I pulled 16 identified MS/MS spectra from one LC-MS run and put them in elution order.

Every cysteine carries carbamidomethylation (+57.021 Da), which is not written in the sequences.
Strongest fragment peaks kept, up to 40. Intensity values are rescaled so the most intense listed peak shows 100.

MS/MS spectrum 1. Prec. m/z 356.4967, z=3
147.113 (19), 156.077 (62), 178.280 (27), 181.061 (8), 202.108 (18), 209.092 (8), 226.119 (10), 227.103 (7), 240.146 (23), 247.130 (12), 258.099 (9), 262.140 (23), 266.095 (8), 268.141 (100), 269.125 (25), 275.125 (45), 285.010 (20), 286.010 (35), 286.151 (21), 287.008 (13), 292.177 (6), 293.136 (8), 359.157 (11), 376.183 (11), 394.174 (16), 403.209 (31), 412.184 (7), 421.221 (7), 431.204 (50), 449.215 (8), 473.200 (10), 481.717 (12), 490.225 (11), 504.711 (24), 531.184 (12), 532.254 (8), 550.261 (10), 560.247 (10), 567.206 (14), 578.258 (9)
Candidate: ERYENNDK (confidence 99%)
Modified residues: none
Intensity explained: 42%
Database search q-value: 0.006
Observed mass: 1066.468 Da
Marked peaks: y1 at 147.113; y2 at 262.140; b2-H2O at 268.141; b2-NH3 at 269.125; b2 at 286.151; y3-NH3 at 359.157; y3 at 376.183; a3 at 421.221; b3-H2O at 431.204; b3 at 449.215; y4-NH3 at 473.200; y4 at 490.225; a4 at 550.261; b4-H2O at 560.247; b4 at 578.258

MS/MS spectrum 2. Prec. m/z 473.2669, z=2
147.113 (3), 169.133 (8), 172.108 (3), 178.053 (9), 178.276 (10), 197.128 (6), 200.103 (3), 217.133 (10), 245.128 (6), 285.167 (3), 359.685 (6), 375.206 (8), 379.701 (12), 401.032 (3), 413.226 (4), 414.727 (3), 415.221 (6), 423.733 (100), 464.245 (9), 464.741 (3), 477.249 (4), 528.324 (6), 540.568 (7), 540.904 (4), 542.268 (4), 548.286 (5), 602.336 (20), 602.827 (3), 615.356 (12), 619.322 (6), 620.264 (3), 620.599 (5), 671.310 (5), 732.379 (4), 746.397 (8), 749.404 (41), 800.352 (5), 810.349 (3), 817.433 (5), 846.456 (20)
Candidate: VPFQNRGK (confidence 98%)
Modified residues: none
Intensity explained: 60%
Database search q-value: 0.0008
Observed mass: 944.519 Da
Marked peaks: y1 at 147.113; a2 at 169.133; b2 at 197.128; internal PF-CO at 217.133; internal PF at 245.128; y6++ at 375.206; y7-NH3++ at 415.221; y7++ at 423.733; y5 at 602.336; y6-NH3 at 732.379; y6 at 749.404; y7 at 846.456

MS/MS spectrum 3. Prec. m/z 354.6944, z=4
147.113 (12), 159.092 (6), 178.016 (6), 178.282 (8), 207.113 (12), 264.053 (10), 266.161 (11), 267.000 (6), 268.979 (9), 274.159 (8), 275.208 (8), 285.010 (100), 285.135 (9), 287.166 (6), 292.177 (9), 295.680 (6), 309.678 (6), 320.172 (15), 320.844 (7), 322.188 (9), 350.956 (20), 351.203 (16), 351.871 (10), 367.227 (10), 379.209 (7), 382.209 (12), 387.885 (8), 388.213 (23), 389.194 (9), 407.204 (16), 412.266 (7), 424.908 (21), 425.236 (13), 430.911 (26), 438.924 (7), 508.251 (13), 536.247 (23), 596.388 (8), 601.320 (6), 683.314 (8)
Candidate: RYSEFHALHKK (confidence 99%)
Modified residues: none
Intensity explained: 29%
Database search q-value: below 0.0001
Observed mass: 1414.748 Da
Marked peaks: y1 at 147.113; y2 at 275.208; a2 at 292.177; b2 at 320.172; internal HAL at 322.188; y6++ at 367.227; a3 at 379.209; b3-H2O at 389.194; b3 at 407.204; y3 at 412.266; a4 at 508.251; b4 at 536.247; y5 at 596.388; b5 at 683.314

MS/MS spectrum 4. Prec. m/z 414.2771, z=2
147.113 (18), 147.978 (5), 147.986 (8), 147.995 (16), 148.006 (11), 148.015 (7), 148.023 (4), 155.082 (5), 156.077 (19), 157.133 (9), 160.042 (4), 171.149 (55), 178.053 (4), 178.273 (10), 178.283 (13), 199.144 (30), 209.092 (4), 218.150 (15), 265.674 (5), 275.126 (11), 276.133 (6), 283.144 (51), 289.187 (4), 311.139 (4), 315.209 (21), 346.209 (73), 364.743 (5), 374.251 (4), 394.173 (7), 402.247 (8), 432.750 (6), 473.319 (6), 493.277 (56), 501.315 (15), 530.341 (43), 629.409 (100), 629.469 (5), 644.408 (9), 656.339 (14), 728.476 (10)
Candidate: VVVGVARK (confidence 99%)
Modified residues: none
Intensity explained: 42%
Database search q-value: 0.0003
Observed mass: 826.540 Da
Marked peaks: y1 at 147.113; a2 at 171.149; b2 at 199.144; y5++ at 265.674; y6++ at 315.209; y7++ at 364.743; y3 at 374.251; y4 at 473.319; y5 at 530.341; y6 at 629.409; y7 at 728.476

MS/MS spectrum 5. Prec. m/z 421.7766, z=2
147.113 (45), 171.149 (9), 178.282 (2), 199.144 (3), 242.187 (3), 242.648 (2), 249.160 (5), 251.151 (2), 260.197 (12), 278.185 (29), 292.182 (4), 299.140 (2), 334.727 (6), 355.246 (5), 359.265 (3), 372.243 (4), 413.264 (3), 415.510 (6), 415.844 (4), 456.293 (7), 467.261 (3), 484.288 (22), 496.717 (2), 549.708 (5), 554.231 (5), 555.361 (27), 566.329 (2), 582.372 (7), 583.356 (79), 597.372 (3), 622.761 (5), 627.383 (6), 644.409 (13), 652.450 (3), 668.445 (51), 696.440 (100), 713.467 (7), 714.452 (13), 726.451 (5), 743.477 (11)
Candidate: VVREVLK (confidence 99%)
Modified residues: none
Intensity explained: 80%
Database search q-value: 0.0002
Observed mass: 841.539 Da
Marked peaks: y1 at 147.113; a2 at 171.149; b2 at 199.144; y2-H2O at 242.187; b4++ at 242.648; y2 at 260.197; b5++ at 292.182; b3 at 355.246; y3 at 359.265; y6++ at 372.243; precursor-NH3++ at 413.264; a4 at 456.293; b4-NH3 at 467.261; b4 at 484.288; a5 at 555.361; b5-NH3 at 566.329; b5 at 583.356; y5-NH3 at 627.383; y5 at 644.409; a6 at 668.445; b6 at 696.440; y6-NH3 at 726.451; y6 at 743.477

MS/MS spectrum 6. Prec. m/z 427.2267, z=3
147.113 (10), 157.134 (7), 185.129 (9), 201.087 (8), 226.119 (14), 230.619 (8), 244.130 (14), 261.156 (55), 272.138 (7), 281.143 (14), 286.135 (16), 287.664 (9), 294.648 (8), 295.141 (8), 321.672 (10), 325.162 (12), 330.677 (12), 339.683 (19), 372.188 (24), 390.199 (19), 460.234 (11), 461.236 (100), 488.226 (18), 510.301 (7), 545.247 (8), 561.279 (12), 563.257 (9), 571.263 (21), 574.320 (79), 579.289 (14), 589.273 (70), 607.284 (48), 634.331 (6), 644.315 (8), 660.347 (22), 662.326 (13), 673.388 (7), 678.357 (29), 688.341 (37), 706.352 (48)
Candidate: EGRYTVLAENK (confidence 99%)
Modified residues: none
Intensity explained: 74%
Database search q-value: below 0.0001
Observed mass: 1278.658 Da
Marked peaks: y1 at 147.113; internal LA-CO at 157.134; internal LA at 185.129; internal AE at 201.087; y2-NH3 at 244.130; y2 at 261.156; y5++ at 287.664; b5-H2O++ at 295.141; b3-H2O at 325.162; y3-H2O at 372.188; y3 at 390.199; y4 at 461.236; b4-H2O at 488.226; y5 at 574.320; a5 at 579.289; b5-H2O at 589.273; b5 at 607.284; y6 at 673.388; a6 at 678.357; b6-H2O at 688.341; b6 at 706.352

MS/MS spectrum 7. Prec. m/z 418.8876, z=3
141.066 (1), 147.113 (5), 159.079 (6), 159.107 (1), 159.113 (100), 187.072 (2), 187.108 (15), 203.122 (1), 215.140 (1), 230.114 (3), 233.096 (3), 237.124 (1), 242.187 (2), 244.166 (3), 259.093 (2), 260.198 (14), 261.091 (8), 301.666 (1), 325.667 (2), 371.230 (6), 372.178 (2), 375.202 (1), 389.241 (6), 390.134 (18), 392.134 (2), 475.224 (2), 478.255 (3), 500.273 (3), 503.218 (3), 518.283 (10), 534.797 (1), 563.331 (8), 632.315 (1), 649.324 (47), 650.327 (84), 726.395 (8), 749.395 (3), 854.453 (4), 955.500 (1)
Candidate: DALTQYPRYK (confidence 90%)
Modified residues: none
Intensity explained: 10%
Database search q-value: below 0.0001
Observed mass: 1253.641 Da
Marked peaks: y1 at 147.113; a2 at 159.079; b2 at 187.072; y7++ at 478.255; y8++ at 534.797; y4 at 563.331; y5 at 726.395; y6 at 854.453; y7 at 955.500

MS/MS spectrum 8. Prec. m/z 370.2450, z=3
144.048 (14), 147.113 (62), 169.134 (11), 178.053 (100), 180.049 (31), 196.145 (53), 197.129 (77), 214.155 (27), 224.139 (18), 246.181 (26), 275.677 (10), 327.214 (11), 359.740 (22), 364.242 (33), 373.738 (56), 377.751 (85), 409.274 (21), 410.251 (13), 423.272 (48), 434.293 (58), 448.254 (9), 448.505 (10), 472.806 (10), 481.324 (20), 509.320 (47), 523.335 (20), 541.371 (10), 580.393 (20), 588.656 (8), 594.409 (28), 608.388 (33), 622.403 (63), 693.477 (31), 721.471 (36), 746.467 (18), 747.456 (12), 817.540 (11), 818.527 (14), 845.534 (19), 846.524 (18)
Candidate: QIIGRPVVVK (confidence 99%)
Modified residues: none
Intensity explained: 51%
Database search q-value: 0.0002
Observed mass: 1107.713 Da
Marked peaks: y1 at 147.113; internal PV-CO at 169.134; internal PV at 197.129; a2 at 214.155; b2-H2O at 224.139; y2 at 246.181; b5-H2O++ at 275.677; internal IGR at 327.214; precursor-H2O+++ at 364.242; b7-H2O++ at 373.738; y7++ at 377.751; internal GRPV at 410.251; b8-H2O++ at 423.272; y8++ at 434.293; b9-H2O++ at 472.806; y5 at 541.371; b7-H2O at 746.467; b7-NH3 at 747.456; b8-H2O at 845.534; b8-NH3 at 846.524

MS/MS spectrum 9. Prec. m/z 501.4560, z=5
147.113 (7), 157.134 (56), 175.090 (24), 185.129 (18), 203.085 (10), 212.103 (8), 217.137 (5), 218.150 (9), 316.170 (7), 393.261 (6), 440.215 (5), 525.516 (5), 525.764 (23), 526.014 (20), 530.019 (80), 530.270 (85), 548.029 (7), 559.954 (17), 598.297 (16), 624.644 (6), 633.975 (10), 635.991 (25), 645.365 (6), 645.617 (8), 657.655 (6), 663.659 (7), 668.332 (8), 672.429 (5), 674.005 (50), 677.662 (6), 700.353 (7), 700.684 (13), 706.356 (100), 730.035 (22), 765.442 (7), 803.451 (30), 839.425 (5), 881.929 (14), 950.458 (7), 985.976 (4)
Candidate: ALMAPNLDSFGRDRALYQEHAK (confidence 90%)
Modified residues: none
Intensity explained: 50%
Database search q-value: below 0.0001
Observed mass: 2502.244 Da
Marked peaks: y1 at 147.113; a2 at 157.134; internal MA-CO at 175.090; b2 at 185.129; internal MA at 203.085; internal PN at 212.103; y2 at 218.150; b3 at 316.170; internal PNLD at 440.215; y14+++ at 559.954; b6 at 598.297; y16+++ at 635.991; b18+++ at 674.005; y18+++ at 706.356; y19+++ at 730.035; y14++ at 839.425

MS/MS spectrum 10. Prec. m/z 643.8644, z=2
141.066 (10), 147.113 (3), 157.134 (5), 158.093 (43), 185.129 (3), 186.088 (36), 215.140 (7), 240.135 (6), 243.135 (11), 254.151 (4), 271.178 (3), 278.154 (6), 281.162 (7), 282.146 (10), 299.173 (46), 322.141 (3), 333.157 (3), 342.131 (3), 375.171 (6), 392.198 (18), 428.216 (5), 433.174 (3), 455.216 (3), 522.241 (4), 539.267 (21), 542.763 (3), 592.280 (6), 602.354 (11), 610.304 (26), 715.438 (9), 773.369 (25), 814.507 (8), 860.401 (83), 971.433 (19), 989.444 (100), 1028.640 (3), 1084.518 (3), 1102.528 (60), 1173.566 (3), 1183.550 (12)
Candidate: EETLVIPSTGIK (confidence 90%)
Modified residues: none
Intensity explained: 6%
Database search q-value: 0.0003
Observed mass: 1285.714 Da
Marked peaks: y1 at 147.113; b3-H2O at 342.131; b4-H2O at 455.216; y6 at 602.354; y7 at 715.438; y8 at 814.507; y10 at 1028.640
Probable second peptide in the scan: NALESYAFNMK/2 at m/z 644.30, with b2 at 186.088; y2 at 278.154; b3 at 299.173; y3 at 392.198; b4 at 428.216; y4 at 539.267; y5 at 610.304; y6 at 773.369; y7 at 860.401; y8 at 989.444; y9 at 1102.528; y10 at 1173.566

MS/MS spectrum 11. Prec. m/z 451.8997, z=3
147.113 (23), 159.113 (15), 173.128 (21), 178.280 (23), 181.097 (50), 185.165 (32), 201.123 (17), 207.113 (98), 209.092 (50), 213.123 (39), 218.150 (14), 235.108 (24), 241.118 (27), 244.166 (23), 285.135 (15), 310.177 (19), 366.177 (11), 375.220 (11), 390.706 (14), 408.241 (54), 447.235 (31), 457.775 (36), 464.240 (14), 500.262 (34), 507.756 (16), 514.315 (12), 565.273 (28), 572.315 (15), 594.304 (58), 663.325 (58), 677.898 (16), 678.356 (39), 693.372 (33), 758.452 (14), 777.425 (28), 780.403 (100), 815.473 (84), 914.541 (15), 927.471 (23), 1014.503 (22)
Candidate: EPLSFSVFHYK (confidence 99%)
Modified residues: none
Intensity explained: 32%
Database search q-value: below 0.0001
Observed mass: 1352.677 Da
Marked peaks: y1 at 147.113; b2-H2O at 209.092; y2 at 310.177; y6++ at 390.706; y3 at 447.235; y7++ at 464.240; y8++ at 507.756; y4 at 594.304; y5 at 693.372; y6 at 780.403; y7 at 927.471; y8 at 1014.503

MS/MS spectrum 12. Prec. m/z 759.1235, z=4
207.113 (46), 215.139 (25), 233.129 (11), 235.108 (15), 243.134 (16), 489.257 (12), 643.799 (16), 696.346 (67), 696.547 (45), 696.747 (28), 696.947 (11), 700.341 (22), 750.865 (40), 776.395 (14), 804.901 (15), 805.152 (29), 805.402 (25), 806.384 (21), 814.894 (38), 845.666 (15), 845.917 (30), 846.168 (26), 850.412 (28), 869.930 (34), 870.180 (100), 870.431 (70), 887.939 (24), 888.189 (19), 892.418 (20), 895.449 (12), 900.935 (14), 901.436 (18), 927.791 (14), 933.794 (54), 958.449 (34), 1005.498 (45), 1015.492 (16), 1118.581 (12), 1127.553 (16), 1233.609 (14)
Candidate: AYDTVREGILDTAQTICDVASRGHEQK (confidence 90%)
Modified residues: only the fixed ones
Intensity explained: 40%
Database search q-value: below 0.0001
Observed mass: 3032.465 Da
Marked peaks: a2 at 207.113; b2 at 235.108; y11++ at 643.799; y12++ at 700.341; y13++ at 750.865; y14-NH3++ at 806.384; y14++ at 814.894; y15++ at 850.412; b8 at 892.418; y24+++ at 895.449; y16++ at 900.935; y16++ M+1 at 901.436; y25+++ at 933.794; y17++ at 958.449; b9 at 1005.498; b10 at 1118.581; b11 at 1233.609

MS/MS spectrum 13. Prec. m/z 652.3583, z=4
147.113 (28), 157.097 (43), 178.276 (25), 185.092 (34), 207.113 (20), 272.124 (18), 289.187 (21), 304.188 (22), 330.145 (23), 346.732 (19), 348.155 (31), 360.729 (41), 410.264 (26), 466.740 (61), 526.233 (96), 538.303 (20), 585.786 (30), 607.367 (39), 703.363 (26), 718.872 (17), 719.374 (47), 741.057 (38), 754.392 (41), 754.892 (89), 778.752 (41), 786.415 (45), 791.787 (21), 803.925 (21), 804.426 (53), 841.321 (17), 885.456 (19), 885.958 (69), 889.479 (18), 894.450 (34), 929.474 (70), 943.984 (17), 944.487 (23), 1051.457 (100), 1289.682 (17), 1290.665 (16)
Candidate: ISRIHLVSEPSITHFLQVSWEK (confidence 90%)
Modified residues: none
Intensity explained: 20%
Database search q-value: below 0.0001
Observed mass: 2605.404 Da
Marked peaks: y1 at 147.113; b5++ at 304.188; b6++ at 360.729; b7++ at 410.264; b5 at 607.367; y13++ at 786.415; y7 at 889.479; y15++ at 894.450; y16++ at 943.984; y16++ M+1 at 944.487

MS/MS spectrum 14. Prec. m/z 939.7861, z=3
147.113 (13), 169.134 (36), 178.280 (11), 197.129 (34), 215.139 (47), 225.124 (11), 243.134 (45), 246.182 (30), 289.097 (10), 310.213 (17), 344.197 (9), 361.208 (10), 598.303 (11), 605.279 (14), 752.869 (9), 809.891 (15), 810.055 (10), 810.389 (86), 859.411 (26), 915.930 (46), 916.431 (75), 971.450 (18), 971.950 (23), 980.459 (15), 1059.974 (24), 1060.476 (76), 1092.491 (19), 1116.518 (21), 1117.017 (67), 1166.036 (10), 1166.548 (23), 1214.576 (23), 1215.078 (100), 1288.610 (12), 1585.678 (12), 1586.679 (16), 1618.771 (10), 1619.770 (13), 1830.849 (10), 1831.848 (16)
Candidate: ELFPVLCQPDNPSVRTMLDEDDVK (confidence 99%)
Modified residues: only the fixed ones
Intensity explained: 48%
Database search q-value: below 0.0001
Observed mass: 2816.336 Da
Marked peaks: y1 at 147.113; a2 at 215.139; b2-H2O at 225.124; b2 at 243.134; y2 at 246.182; internal PVL at 310.213; internal FPV at 344.197; y3 at 361.208; internal PVLCQ at 598.303; y5 at 605.279; y13++ at 752.869; y14++ at 809.891; y21+++ at 810.055; y16++ at 915.930; y16++ M+1 at 916.431; y17-NH3++ at 971.450; y17-NH3++ M+1 at 971.950; y18++ at 1059.974; y19++ at 1116.518; y21++ at 1214.576; y14 at 1618.771; y14 M+1 at 1619.770; y16 at 1830.849; y16 M+1 at 1831.848

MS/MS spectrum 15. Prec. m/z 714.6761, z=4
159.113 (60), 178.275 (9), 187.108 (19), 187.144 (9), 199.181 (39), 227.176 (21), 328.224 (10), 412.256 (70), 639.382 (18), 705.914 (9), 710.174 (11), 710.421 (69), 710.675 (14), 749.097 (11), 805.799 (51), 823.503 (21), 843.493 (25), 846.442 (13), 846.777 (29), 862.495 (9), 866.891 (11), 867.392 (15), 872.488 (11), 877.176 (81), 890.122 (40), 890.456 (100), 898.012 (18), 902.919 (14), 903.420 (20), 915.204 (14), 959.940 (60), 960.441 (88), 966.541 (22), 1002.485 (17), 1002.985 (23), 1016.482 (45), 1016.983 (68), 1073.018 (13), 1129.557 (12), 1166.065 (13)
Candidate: LLTLGLSLLHADVVPNATIRNVLREK (confidence 90%)
Modified residues: none
Intensity explained: 32%
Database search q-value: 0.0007
Observed mass: 2854.675 Da
Marked peaks: a2 at 199.181; b2 at 227.176; b3 at 328.224; y12++ at 705.914; precursor-H2O++++ at 710.174; precursor-NH3++++ at 710.421; precursor-NH3++++ M+1 at 710.675; y20+++ at 749.097; y22+++ at 805.799; y23+++ at 843.493; y15++ at 862.495; y24+++ at 877.176; y16++ at 898.012; y17++ at 966.541

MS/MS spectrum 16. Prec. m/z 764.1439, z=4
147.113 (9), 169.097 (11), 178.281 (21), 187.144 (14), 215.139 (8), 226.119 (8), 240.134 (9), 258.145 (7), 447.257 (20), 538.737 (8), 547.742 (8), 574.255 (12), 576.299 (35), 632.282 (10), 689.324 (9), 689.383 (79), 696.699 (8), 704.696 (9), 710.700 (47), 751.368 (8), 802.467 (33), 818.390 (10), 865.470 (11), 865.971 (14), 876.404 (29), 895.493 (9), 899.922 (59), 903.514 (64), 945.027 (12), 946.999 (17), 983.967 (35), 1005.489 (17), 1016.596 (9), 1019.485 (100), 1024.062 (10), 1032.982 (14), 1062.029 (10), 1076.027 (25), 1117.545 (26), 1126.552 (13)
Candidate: DARGMTPFMSAVSGRAYPAAITILETAQK (confidence 99%)
Modified residues: none
Intensity explained: 78%
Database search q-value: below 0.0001
Observed mass: 3052.546 Da
Marked peaks: y1 at 147.113; internal PA at 169.097; internal IT-CO at 187.144; internal IT at 215.139; internal PAA at 240.134; y2-NH3 at 258.145; y4 at 447.257; b10-H2O++ at 538.737; b10++ at 547.742; b11-H2O++ at 574.255; y5 at 576.299; b6 at 632.282; y6 at 689.383; b22+++ at 751.368; y7 at 802.467; b16++ at 818.390; b8 at 876.404; y17++ at 895.493; b17++ at 899.922; y8 at 903.514; y18++ at 945.027; b19++ at 983.967; y9 at 1016.596; b20++ at 1019.485; y20++ at 1024.062; b21++ at 1076.027; b22-H2O++ at 1117.545; b22++ at 1126.552

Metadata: The study covers Homo sapiens and Mus musculus. Protease for the digest: trypsin. MS2 spectra: HCD, acquired on Orbitrap Fusion Lumos.